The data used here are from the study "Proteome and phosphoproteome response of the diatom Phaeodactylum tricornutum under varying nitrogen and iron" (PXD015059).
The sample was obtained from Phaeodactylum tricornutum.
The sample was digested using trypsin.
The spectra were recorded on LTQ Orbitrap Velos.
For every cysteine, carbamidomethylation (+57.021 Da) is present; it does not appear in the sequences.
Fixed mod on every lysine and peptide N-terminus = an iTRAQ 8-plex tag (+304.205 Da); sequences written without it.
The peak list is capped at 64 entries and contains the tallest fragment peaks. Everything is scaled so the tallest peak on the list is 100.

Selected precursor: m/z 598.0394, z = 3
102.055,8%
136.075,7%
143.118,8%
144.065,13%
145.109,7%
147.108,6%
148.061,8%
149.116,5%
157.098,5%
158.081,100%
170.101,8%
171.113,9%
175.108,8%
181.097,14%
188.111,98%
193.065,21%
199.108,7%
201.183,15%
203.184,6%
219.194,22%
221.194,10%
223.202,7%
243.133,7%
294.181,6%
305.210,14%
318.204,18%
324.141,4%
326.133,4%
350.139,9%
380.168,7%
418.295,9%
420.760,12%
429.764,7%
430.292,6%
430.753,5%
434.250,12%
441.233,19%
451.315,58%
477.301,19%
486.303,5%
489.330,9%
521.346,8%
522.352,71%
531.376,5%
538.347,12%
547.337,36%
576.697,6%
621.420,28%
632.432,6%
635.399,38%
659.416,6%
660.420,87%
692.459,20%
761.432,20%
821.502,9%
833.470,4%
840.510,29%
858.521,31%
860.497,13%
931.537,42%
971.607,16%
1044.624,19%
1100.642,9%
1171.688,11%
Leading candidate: IIDDVAILPSK
Confidence: near certain
Modifications: only the fixed ones
Elemental formula: C68[13C]14H142N18[15N]2O23
Calculated monoisotopic mass: 1791.0967 Da
Mass error: -0.2 ppm
Cleavages seen: 9 of 10
Organism: Phaeodactylum tricornutum
Observed mass: 1791.096 Da
Order not shown by the fragments: none
Peak identities:
ion	m/z
intact tag	305.210
y3^2	318.204
b1	418.295
y1	451.315
b2	531.376
y2	538.347
y3	635.399
b4	761.432
b5	860.497
b6	931.537
b7	1044.624